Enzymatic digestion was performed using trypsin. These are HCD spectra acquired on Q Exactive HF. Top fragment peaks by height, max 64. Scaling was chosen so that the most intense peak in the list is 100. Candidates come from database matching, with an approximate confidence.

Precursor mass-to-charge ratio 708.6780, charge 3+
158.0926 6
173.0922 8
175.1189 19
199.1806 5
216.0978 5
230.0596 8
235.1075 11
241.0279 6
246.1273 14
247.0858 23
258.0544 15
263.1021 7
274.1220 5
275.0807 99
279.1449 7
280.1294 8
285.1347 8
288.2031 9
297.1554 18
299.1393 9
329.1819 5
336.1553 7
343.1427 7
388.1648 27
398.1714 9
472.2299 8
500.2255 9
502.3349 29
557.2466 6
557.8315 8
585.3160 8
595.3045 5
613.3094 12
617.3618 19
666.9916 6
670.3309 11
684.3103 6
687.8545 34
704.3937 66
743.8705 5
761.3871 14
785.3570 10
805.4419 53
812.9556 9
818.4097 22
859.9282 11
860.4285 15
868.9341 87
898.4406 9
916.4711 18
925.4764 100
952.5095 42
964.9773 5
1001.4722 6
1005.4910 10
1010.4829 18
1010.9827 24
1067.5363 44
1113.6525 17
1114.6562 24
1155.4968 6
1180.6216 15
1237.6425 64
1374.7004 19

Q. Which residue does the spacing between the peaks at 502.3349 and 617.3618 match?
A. Taking the difference yields 115.0269, in agreement with aspartate (D), residue mass 115.0269.

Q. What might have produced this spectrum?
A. NC(cam)LTNFHGLDFTSDK(hib)LR
Confidence: good
Alternative assignments: -

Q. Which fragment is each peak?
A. 158.0926 = y1-NH3 | 175.1189 = y1 | 216.0978 = internal-TN | 235.1075 = internal-DF-CO | 246.1273 = internal-C(cam)L-CO | 247.0858 = a2 | 258.0544 = b2-NH3 | 263.1021 = internal-DF | 274.1220 = internal-C(cam)L | 275.0807 = b2 | 285.1347 = internal-FH | 288.2031 = y2 | 329.1819 = internal-LTN | 336.1553 = internal-FTS | 388.1648 = b3 | 500.2255 = internal-TNFH | 502.3349 = y3 | 617.3618 = y4 | 687.8545 = y11^2 | 704.3937 = y5 | 761.3871 = y12^2 | 805.4419 = y6 | 818.4097 = y13^2 | 859.9282 = y14-H2O^2 | 860.4285 = y14-NH3^2 | 868.9341 = y14^2 | 916.4711 = y15-H2O^2 | 925.4764 = y15^2 | 952.5095 = y7 | 1005.4910 = y16^2 | 1067.5363 = y8 | 1155.4968 = b10-NH3 | 1180.6216 = y9 | 1237.6425 = y10 | 1374.7004 = y11

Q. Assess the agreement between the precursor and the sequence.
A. The deviation from the calculated m/z of 708.6775 is +0.7 ppm.

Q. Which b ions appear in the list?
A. b2 and b3.

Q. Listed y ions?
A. y1, y2, y3, y4, y5, y6, y7, y8, y9, y10, y11, y12, y13, y14, y15 and y16.